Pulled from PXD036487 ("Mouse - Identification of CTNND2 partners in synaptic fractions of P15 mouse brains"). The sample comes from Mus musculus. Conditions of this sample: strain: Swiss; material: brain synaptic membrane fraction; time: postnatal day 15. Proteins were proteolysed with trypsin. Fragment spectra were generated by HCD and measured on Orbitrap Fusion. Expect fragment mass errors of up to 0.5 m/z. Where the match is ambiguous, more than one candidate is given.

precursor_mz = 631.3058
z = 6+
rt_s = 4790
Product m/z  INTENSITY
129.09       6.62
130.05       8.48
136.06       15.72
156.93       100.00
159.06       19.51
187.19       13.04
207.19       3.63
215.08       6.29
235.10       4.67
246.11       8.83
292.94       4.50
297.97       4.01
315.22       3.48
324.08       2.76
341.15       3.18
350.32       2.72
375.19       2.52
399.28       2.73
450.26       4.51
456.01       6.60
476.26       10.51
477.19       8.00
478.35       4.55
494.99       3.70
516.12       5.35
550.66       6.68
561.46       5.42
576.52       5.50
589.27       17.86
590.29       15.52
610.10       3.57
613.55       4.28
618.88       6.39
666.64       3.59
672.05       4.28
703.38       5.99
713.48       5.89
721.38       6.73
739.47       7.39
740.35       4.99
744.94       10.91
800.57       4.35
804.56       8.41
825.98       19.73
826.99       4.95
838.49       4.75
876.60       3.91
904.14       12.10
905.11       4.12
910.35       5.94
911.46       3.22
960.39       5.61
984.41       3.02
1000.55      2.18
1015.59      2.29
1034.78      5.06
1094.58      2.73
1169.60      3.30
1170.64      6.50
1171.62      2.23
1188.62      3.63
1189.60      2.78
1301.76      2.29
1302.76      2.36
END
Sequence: SAHGLSGNWLAYWQYEIGVSQQDAHFHFHQIR
Chance of being right: 0.90
Modified residues: none
Precursor error: -0.4 ppm
Share of listed intensity explained: 36%
Cleavages seen: 7 of 31
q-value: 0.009
From protein: WD repeat-containing protein 81 (Wdr81, Q5ND34)
Position in protein: 1602-1633
Measured neutral mass: 3781.791 Da
Peak identities: y7 984.41, y13^2 825.98, y15^2 904.14, y16^2 960.39, y19^2 1170.64, b9 910.35, b11 1094.58, y1-H2O 156.93, y3-NH3 399.28, immonium Y 136.06, b9 13C 911.46